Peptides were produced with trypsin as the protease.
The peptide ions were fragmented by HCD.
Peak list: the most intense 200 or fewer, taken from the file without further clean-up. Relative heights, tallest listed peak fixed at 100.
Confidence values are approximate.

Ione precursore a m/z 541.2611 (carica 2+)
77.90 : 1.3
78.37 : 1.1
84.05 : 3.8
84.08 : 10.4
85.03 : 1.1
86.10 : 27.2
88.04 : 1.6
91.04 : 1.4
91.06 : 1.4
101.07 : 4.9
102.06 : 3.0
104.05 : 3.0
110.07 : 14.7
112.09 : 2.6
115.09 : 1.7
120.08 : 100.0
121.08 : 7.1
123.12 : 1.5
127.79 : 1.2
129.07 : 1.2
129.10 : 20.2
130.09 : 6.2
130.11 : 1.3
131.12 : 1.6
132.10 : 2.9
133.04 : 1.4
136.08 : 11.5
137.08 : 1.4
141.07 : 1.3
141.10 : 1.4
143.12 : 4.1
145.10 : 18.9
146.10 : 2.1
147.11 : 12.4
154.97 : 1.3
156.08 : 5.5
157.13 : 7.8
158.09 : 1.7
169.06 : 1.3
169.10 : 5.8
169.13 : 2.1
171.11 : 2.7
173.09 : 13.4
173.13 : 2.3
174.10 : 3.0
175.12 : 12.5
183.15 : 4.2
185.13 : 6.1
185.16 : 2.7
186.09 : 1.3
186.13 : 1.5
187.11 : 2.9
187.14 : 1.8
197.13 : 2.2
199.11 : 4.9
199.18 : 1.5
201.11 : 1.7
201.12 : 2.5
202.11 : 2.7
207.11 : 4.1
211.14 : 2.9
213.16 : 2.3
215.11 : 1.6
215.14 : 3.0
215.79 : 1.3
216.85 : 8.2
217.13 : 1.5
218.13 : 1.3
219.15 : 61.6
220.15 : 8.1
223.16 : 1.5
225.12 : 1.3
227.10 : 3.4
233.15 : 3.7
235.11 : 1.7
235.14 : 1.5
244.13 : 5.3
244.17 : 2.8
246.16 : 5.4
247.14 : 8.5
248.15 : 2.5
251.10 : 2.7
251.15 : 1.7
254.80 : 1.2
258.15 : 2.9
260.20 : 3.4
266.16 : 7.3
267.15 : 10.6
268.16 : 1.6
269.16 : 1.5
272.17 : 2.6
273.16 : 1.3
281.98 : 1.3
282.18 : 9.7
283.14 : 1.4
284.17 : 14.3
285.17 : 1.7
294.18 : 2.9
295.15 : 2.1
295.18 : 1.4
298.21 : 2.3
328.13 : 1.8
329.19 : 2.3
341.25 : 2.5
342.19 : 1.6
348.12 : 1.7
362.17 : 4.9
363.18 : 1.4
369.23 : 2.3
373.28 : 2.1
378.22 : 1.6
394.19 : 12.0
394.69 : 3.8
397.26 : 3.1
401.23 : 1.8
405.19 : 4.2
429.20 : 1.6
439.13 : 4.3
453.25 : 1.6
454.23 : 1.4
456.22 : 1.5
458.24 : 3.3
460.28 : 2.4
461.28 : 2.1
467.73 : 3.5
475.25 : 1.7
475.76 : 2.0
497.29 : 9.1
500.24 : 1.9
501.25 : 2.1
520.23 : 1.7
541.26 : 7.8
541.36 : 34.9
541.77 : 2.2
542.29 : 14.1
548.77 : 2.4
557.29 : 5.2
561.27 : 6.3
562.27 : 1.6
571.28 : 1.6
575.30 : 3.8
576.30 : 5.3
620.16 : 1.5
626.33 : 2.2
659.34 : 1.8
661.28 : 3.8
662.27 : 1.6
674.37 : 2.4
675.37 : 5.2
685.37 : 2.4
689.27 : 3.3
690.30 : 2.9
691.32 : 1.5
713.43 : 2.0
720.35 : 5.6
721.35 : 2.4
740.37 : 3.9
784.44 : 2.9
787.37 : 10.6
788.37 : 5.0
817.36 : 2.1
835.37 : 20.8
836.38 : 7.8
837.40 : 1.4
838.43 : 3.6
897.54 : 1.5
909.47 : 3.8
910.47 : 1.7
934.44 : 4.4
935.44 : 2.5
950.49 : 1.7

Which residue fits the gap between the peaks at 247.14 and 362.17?
With a residue mass of 115.03, aspartate (D) matches the gap of 115.03.

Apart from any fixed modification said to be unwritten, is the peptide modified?
Yes (carbamidomethylation on C5).

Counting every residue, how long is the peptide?
It has 8 residues.

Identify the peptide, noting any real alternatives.
FVDYC(+57.02)LHK
Conf.: confident, 99%

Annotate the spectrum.
- 84.08: imm. K-NH3
- 86.10: imm. L/I
- 88.04: imm. D
- 110.07: imm. H
- 120.08: imm. F
- 121.08: imm. F iso1
- 129.10: y(1)-H2O
- 130.09: y(1)-NH3
- 130.11: y(1)-H2O iso1
- 133.04: imm. C(cam)
- 136.08: imm. Y
- 137.08: imm. Y iso1
- 147.11: y(1)
- 219.15: a(2)
- 220.15: a(2) iso1
- 223.16: internal LH-CO
- 247.14: b(2)
- 248.15: b(2) iso1
- 251.15: internal LH
- 266.16: y(2)-H2O
- 267.15: y(2)-NH3
- 284.17: y(2)
- 285.17: y(2) iso1
- 362.17: b(3)
- 397.26: y(3)
- 439.13: internal DYC(+57.02)
- 467.73: y(7) 2+
- 557.29: y(4)
- 720.35: y(5)
- 721.35: y(5) iso1
- 817.36: y(6)-H2O
- 835.37: y(6)
- 836.38: y(6) iso1
- 934.44: y(7)
- 935.44: y(7) iso1